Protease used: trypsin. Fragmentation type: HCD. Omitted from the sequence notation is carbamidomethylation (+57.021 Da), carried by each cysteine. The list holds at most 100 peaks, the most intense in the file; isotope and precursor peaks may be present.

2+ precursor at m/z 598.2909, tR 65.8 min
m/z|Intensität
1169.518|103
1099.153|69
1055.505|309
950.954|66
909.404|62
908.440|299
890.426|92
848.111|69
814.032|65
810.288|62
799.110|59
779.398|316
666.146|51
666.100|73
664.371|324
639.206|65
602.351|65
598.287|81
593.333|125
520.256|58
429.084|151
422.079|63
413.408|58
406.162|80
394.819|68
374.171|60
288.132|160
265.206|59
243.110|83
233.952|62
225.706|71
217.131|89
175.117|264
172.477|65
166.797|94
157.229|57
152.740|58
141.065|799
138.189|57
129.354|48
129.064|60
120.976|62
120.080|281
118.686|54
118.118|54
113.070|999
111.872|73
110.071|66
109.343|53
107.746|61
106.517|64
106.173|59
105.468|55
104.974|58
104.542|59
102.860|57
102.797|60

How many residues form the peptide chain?
It contains 10 residues.

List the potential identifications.
1) (+43.01)-PFEDASFALR (0.99)

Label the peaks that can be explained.
a1 at 113.070, b1 at 141.065, y6 at 664.371, y7 at 779.398, y9 at 1055.505, y8 at 908.440, Imm-F at 120.080, y1 at 175.117, b2 at 288.132, y5 at 593.333, y8-H2O at 890.426, precursor^2 at 598.287

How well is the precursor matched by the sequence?
A theoretical m/z of 598.2907 puts the error at +0.3 ppm.

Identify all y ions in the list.
y1, y5, y6, y7, y8 and y9.

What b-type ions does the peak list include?
b1 and b2.